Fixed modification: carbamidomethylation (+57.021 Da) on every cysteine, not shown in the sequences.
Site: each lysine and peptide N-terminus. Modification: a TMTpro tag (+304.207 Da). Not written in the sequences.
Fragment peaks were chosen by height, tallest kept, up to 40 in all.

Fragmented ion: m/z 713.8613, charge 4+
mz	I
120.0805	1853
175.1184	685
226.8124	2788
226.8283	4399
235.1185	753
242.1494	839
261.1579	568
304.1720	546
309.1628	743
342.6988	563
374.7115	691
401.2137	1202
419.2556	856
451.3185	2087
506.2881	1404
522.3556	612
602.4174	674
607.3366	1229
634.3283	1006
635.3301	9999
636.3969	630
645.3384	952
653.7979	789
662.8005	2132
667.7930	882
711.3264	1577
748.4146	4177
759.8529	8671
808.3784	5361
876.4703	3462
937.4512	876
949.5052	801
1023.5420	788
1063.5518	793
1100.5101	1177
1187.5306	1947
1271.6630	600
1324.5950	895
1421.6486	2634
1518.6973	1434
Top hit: NSEIQFLTPPPHSYYEMIPER
Confidence: leaning
Also possible: NSEIQFLTPPPHSYYEMLPER [doubtful]
Leucine and isoleucine cannot be told apart here.
Measured neutral mass: 2851.416 Da
Peak annotations (first sequence):
mz,ion
175.1184,y1
401.2137,y3
645.3384,y5
1100.5101,y8
1187.5306,y9
1324.5950,y10
662.8005,y10^2
1421.6486,y11
711.3264,y11^2
1518.6973,y12
759.8529,y12^2
808.3784,y13^2
419.2556,b1
506.2881,b2
635.3301,b3
748.4146,b4
876.4703,b5
1023.5420,b6
653.7979,y10-18^2
607.3366,a3
235.1185,int(PH)
242.1494,int(IQ)
261.1579,int(FL)
120.0805,imm F

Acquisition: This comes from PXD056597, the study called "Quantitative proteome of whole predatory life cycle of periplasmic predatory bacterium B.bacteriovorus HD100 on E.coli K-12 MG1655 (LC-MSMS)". Source organism: Bdellovibrio bacteriovorus HD100. Protein cleavage by trypsin. The instrument in this experiment was Orbitrap Fusion Lumos.